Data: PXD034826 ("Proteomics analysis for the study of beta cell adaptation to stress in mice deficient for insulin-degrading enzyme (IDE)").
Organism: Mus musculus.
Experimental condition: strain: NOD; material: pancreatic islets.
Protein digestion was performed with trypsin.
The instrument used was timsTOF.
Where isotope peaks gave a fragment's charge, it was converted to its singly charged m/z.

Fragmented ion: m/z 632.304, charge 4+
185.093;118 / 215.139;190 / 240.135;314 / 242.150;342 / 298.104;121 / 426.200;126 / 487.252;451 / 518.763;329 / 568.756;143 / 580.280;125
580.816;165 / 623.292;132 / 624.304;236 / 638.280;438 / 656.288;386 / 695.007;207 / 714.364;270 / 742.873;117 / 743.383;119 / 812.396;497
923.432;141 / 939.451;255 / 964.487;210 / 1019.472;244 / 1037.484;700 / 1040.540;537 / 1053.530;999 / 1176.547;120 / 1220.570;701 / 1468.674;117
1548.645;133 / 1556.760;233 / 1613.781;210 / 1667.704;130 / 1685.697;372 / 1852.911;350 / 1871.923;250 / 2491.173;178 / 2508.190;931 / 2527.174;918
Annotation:
487.252,y4
1040.540,y9
714.364,y13++
1556.760,y14
624.304,y16+++
695.007,y18+++
656.288,b6
1852.911,y16-H2O
298.104,b3-H2O
426.200,b4-H2O
638.280,b6-H2O
1468.674,b13-H2O
Candidate sequences:
* EGEKPDEK[Carbamidomethyl]ESGDKPEAQKPNEK	0.10
* EGEKPDEKESGDK[Carbamidomethyl]PEAQKPNEK	0.10
* EGEKPDE[Carbamidomethyl]KESGDKPEAQKPNEK	0.05
* EGEKPDEKE[Carbamidomethyl]SGDKPEAQKPNEK	0.05
* other	0.70
The site of the modification is ambiguous.